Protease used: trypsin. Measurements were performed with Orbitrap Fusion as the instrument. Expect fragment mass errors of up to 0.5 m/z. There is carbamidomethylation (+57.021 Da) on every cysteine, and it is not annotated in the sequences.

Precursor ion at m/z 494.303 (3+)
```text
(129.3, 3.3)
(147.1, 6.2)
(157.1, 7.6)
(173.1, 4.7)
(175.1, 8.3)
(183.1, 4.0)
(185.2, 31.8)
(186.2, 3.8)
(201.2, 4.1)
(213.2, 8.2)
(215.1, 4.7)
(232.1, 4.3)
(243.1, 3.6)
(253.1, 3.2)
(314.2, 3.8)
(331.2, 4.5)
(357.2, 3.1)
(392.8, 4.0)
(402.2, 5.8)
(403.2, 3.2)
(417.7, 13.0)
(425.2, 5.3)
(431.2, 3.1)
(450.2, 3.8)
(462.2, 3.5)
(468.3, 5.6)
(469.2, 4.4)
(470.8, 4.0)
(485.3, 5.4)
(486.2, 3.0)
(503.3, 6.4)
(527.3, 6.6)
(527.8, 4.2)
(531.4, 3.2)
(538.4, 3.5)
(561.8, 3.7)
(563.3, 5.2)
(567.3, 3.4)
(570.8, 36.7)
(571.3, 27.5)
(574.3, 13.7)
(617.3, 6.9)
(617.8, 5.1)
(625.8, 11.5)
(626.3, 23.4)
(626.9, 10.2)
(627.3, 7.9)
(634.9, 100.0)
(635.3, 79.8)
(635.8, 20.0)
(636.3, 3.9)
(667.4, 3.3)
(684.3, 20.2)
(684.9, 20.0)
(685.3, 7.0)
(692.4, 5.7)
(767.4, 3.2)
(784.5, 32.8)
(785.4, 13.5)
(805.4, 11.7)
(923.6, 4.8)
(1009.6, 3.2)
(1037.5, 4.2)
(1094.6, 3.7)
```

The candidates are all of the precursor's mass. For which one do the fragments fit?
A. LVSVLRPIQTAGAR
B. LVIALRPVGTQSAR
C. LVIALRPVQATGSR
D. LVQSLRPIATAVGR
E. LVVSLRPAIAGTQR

D
In terms of matched b and y ions, the counts are 6 for A, 6 for B, 6 for C, 16 for D and 5 for E.

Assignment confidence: very high
Identified fragments: 175.1: y1, 232.1: y2, 331.2: y3, 402.2: y4, 503.3: y5, 574.3: y6, 784.5: y8, 392.8: y8²⁺, 470.8: y9²⁺, 527.3: y10²⁺, 570.8: y11²⁺, 634.9: y12²⁺, 684.3: y13²⁺, 213.2: b2, 157.1: y1-H2O, 485.3: y5-H2O, 767.4: y8-NH3, 923.6: y9-NH3, 185.2: a2, 625.8: y12-H2O²⁺ or b12²⁺, 785.4: y8+i